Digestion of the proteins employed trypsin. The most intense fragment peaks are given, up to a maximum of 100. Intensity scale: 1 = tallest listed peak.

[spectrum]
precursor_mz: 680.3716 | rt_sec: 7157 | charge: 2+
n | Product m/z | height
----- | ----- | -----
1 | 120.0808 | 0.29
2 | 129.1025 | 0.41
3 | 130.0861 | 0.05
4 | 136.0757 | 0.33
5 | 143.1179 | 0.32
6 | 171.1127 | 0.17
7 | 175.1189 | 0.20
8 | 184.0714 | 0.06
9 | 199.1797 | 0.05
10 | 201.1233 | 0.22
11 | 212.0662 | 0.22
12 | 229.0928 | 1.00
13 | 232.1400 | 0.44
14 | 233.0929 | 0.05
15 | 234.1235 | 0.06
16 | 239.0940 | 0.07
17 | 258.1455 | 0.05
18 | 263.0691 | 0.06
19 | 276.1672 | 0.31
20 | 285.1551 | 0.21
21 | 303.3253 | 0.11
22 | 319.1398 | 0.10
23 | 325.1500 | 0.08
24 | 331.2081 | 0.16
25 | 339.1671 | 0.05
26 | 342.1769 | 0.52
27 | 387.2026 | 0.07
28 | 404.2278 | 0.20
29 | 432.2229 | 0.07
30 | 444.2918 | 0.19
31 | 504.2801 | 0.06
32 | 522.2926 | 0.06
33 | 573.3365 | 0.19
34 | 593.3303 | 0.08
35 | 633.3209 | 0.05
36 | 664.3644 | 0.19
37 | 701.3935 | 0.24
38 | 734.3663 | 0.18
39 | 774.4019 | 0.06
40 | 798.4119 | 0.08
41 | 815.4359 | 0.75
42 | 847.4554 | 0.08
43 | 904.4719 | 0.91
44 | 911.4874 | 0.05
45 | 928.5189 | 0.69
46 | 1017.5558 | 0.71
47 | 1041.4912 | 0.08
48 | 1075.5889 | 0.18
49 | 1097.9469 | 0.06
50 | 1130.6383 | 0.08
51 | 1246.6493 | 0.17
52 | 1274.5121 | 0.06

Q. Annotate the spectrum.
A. 120.0808: imm. F, 143.1179: a2, 171.1127: b2, 175.1189: y1, 232.1400: y2, 285.1551: b3, 319.1398: int. GNF, 331.2081: y3, 404.2278: a4, 432.2229: b4, 444.2918: y4, 573.3365: y5, 701.3935: y6, 798.4119: y7-NH3, 815.4359: y7, 911.4874: y8-NH3, 928.5189: y8, 1075.5889: y9, 1246.6493: y11

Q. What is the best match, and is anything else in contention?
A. IGNFLNQELVGR
Confidence: confident
Probably mixed in: AVM[Oxidation]DDFAAFVEK [z=2] - 522.2926: y4, 593.3303: y5, 664.3644: y6, 1041.4912: y9